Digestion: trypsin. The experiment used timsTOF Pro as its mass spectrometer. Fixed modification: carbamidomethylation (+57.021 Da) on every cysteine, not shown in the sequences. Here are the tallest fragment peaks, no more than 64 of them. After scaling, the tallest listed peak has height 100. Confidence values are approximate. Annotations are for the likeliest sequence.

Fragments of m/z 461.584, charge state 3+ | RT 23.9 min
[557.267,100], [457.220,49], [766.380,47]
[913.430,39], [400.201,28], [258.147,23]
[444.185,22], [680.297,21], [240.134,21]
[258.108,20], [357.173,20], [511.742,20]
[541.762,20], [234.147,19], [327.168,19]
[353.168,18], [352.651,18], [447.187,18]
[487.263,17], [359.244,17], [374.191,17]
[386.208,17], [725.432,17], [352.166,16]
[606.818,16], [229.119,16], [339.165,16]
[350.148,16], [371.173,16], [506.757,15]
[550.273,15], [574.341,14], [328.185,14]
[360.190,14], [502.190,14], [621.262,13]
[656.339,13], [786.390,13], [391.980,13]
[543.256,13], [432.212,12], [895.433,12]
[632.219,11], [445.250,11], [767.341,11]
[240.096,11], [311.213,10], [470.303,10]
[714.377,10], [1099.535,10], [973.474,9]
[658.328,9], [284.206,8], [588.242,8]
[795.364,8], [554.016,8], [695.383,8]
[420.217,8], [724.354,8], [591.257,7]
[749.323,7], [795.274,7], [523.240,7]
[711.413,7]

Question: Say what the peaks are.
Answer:
y2+: 234.147
y4+: 420.217
y5+: 557.267
y6+: 656.339
y8+: 913.430
y8++: 457.220
y9++: 506.757
y10+: 1099.535
y10++: 550.273
y11++: 606.818
b5+: 470.303
y7-H2O+: 766.380
y8-H2O+: 895.433
y10-NH3++: 541.762
internal GLS-H2O: 240.134
internal GLS: 258.147

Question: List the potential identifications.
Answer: LGLSVEQVHDASK, 0.99